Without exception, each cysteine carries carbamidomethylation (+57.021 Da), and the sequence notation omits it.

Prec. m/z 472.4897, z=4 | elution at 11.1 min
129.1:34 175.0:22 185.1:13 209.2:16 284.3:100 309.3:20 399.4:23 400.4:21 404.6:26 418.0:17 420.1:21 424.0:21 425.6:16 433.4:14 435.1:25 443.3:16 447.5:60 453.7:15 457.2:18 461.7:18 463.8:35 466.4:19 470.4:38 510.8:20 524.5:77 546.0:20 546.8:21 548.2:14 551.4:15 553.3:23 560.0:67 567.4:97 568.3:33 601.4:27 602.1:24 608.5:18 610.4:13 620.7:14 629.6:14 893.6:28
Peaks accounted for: [(175.0, "y1"), (399.4, "y3"), (470.4, "y4"), (567.4, "y5"), (284.3, "y5^2+"), (893.6, "b8"), (447.5, "b8^2+"), (524.5, "b10^2+"), (560.0, "b11^2+"), (610.4, "b12^2+"), (601.4, "b12-H2O^2+"), (209.2, "a2"), (568.3, "y5 M+1")]
Match: HVQRGDEAPGATTPASHR, probability 0.90
Chemical formula: C77H123N29O27; Calculated monoisotopic mass: 1885.9143 Da; Share of listed intensity explained: 53%; Bond coverage: 8 of 17; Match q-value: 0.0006; Observed mass: 1885.930 Da

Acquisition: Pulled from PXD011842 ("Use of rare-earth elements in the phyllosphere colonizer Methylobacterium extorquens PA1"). The material is from Methylorubrum extorquens PA1. Recorded for this sample: strain: PA1; material: bacterial cells. Proteolytic enzyme: trypsin. Data were collected with HCD fragmentation on Orbitrap Fusion. MS2 resolution: low (0.5 m/z tolerance).